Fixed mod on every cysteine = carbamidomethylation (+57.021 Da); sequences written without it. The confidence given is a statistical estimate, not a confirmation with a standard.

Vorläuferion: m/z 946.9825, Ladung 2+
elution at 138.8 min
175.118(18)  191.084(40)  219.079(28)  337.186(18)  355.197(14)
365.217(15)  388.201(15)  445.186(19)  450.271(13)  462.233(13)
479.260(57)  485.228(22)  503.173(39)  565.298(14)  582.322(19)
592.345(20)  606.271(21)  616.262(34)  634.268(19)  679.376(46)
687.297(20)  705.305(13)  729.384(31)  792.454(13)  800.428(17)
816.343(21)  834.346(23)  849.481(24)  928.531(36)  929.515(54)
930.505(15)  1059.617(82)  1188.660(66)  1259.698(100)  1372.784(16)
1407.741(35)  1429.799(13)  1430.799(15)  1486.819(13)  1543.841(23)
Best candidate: SMMGGGLAEIPGLSINFAK
How sure: almost certain, 98%
Modifications: none | Calculated monoisotopic mass: 1891.9536 Da | Precursor mass error: -1.7 ppm | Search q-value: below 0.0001 | Protein match: Peroxisomal multifunctional enzyme type 2 (HSD17B4, P51659) | Protein positions: 385-403 | Taxon: Homo sapiens | Order not shown by the fragments: S1-M2, I10-P11, F17-K19
Annotated peaks:
mz,ion
365.217,y3
479.260,y4
592.345,y5
679.376,y6
792.454,y7
849.481,y8
1059.617,y10
1188.660,y11
1259.698,y12
1372.784,y13
1429.799,y14
1486.819,y15
1543.841,y16
219.079,b2
634.268,b7
705.305,b8
834.346,b9
462.233,y4-NH3
928.531,y9-H2O
929.515,y9-NH3
503.173,b6-H2O
616.262,b7-H2O
687.297,b8-H2O
816.343,b9-H2O
191.084,a2
606.271,a7
355.197,internal PGLS
582.322,internal PGLSIN
1430.799,y14 isotope

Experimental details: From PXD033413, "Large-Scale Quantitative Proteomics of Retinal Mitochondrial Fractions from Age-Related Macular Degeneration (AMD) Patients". The biological material was derived from Homo sapiens. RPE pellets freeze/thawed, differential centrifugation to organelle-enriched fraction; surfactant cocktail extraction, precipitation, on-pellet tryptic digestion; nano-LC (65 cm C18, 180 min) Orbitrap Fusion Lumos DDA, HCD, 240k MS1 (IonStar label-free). Experimental condition: material: retinal pigment epithelium, organelle-enriched fraction; clinical group: no AMD (Minnesota Grading System stage 1). Protease for the digest: trypsin. Acquisition instrument: Orbitrap Fusion Lumos.